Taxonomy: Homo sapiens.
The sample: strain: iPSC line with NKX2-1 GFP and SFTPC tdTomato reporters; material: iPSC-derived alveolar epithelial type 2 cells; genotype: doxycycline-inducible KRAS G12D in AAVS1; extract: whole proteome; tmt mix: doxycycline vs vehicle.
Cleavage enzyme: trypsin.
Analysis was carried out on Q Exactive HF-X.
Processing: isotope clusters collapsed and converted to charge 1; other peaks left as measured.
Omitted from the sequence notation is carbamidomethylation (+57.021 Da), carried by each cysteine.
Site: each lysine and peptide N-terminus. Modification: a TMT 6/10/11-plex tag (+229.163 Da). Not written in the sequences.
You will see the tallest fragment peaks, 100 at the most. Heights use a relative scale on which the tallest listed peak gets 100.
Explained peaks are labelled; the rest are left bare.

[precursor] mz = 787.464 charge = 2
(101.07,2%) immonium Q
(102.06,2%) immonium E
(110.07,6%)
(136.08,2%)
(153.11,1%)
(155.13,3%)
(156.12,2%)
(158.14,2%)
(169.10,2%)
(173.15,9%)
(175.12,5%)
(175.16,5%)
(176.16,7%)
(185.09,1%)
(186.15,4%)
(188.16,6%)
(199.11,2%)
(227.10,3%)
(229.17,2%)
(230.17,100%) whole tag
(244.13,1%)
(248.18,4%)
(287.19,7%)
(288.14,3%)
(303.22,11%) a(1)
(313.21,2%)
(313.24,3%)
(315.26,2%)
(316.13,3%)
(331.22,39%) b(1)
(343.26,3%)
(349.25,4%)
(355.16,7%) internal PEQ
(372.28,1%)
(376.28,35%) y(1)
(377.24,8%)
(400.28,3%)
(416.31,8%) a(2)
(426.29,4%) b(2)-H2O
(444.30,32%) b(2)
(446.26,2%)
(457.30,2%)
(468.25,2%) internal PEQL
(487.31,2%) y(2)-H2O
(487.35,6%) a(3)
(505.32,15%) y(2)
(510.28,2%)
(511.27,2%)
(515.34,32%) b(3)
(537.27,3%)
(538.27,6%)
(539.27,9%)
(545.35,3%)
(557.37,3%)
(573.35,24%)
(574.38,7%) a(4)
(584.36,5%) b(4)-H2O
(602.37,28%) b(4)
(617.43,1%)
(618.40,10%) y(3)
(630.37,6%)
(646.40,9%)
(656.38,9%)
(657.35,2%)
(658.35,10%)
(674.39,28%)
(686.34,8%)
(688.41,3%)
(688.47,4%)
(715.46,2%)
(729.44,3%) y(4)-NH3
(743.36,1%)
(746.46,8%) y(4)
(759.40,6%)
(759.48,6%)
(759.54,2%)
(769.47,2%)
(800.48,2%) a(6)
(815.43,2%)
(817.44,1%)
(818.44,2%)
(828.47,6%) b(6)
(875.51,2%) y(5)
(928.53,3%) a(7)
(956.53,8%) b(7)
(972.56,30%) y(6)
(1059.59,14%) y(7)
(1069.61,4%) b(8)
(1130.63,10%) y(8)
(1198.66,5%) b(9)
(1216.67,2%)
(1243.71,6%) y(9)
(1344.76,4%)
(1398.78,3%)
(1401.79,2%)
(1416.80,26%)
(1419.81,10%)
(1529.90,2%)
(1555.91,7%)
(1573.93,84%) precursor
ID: TLASPEQLEK
Probability correct: 99%
Next best: none in contention
Modifications: only the fixed ones | Calculated mass: 1572.9129 Da | Bond coverage: 9 of 9 | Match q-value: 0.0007 | Taxon: Homo sapiens